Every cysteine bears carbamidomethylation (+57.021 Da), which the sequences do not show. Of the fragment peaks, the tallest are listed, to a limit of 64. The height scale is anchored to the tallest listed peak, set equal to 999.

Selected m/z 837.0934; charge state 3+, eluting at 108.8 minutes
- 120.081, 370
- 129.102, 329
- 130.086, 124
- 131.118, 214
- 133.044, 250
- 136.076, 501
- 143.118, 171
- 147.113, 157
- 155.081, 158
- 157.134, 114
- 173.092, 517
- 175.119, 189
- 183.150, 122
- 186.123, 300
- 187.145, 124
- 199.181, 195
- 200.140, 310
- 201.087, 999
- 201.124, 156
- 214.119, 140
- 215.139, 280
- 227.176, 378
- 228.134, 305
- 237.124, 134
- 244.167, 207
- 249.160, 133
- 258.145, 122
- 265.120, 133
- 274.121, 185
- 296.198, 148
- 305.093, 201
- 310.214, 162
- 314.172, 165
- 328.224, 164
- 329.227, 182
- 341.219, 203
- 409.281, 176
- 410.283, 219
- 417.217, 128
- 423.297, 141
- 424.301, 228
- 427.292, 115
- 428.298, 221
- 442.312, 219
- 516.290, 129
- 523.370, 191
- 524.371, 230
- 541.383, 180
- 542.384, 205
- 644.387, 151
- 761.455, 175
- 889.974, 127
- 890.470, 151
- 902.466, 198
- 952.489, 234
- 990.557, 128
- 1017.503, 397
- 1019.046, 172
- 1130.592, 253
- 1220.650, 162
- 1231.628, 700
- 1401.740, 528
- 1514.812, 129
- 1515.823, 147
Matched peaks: y1+ at 175.119 | y4+ at 516.290 | y5+ at 644.387 | y7+ at 902.466 | y8+ at 1017.503 | y9+ at 1130.592 | y10+ at 1231.628 | y12+ at 1401.740 | y13+ at 1514.812 | y15++ at 889.974 | b2+ at 201.087 | b3+ at 314.172 | a2+ at 173.092 | int. SGL at 258.145 | int. CSG at 305.093 | int. ITI-H2O at 310.214 | int. ITI at 328.224 | imm. C(cam) at 133.044 | imm. Y at 136.076 | y15++ 13C at 890.470 | y13+ 13C at 1515.823
Peptide candidates: {"AEICSGLTYLGITIDEEKNNIR": 0.99}
Intensity explained: 42% | Precursor neutral mass: 2508.258 Da

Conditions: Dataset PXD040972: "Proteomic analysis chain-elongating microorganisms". Conditions of this sample: organism: Clostridium kluyveri-dominated enrichment culture; material: cell pellet; medium: mineral medium. Protein digestion was performed with trypsin. Mass spectrometer: Q Exactive. Fragmentation method: HCD.